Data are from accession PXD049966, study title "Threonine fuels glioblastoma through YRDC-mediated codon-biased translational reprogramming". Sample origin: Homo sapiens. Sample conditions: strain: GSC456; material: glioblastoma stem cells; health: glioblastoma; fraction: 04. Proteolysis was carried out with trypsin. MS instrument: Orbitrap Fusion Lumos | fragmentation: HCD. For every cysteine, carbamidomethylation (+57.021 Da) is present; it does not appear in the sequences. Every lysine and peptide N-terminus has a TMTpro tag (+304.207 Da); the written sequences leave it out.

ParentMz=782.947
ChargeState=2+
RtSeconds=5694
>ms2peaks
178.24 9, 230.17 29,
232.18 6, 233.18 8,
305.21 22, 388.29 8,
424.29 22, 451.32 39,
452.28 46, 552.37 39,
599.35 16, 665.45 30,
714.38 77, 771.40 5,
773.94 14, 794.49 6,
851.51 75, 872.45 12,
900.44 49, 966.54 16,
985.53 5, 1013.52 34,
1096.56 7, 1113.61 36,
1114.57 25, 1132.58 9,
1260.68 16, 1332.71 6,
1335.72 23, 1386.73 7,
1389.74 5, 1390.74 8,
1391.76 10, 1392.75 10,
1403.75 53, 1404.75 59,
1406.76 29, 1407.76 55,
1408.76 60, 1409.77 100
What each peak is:
- b3, 714.38
- y5, 851.51
- b5, 900.44
- b1, 452.28
- y2, 552.37
- y1, 451.32
- y7, 1113.61
- b6, 1013.52
- y3, 665.45
- b7, 1114.57
- a1, 424.29
- cleaved tag, 305.21
- y6, 966.54
- b2, 599.35
- prec-H2O++, 773.94
- a5, 872.45
- b7-H2O, 1096.56
- y4, 794.49
- b4, 771.40
- a6, 985.53
Peptide matches:
* FFDGELTK	high
Elemental formula: C61[13C]14H115N11[15N]4O20; Calculated mass: 1563.8794 Da; Cleavages seen: 7 of 7; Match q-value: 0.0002; Protein match: Glucosamine-6-phosphate deaminase 1 (GNPDA1, P46926); Residues: 173-180; Protein's organism: Homo sapiens